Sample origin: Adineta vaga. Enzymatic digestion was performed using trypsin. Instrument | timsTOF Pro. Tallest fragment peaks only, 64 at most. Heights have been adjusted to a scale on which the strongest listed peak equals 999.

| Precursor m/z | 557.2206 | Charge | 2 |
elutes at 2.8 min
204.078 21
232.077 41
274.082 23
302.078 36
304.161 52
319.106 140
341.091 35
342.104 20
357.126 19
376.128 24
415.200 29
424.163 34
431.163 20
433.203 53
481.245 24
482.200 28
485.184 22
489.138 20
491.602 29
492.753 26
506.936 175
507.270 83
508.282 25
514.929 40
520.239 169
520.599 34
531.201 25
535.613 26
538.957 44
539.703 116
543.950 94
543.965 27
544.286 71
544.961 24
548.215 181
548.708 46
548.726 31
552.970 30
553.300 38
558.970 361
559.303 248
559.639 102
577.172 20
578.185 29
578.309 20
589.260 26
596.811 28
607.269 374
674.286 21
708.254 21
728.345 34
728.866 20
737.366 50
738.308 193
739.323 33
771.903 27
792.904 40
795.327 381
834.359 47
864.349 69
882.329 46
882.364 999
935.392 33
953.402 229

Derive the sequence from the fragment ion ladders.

Since the precursor at m/z 557.2206 has charge 2+, its neutral mass is 1112.427 Da.

From a start of water plus a proton (19.018), the y ions read from the C-terminal end:
y2 304.161: +285.143 = a gap (could be E + R, or V + W, in either order)
y3 433.203: +129.042 = E
y4 520.239: +87.036 = S
y5 607.269: +87.030 = S
y6 738.308: +131.039 = M
y7 795.327: +57.019 = G
y8 882.364: +87.037 = S
y9 953.402: +71.038 = A
Between the last y ion and the whole peptide (MH+): 160.03 = C(+57.02)

b series (read from the N-terminus; start 1.007, a proton):
b2 232.077: +231.070 = a gap (could be A + C(+57.02), in either order)
b3 319.106: +87.029 = S
b4 376.128: +57.022 = G

Sequence with mass gaps: C(cam)ASGMSSE(285.143 Da).

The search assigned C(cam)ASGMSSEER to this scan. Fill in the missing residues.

ER weighs 285.144, for the gap of 285.143.
Its calculated mass is 1112.423 Da, and the precursor gives 1112.427.

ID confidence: secure
Marked peaks: y(2) = 304.161, y(3) = 433.203, y(4) = 520.239, y(5) = 607.269, y(6) = 738.308, y(7) = 795.327, y(8) = 882.364, y(9) = 953.402, b(2) = 232.077, b(3) = 319.106, b(4) = 376.128, y(3)-H2O = 415.200, y(5)-H2O = 589.260, y(8)-H2O = 864.349, y(9)-H2O = 935.392, a(2) = 204.078, precursor-H2O++ = 548.215, precursor-NH3++ = 548.708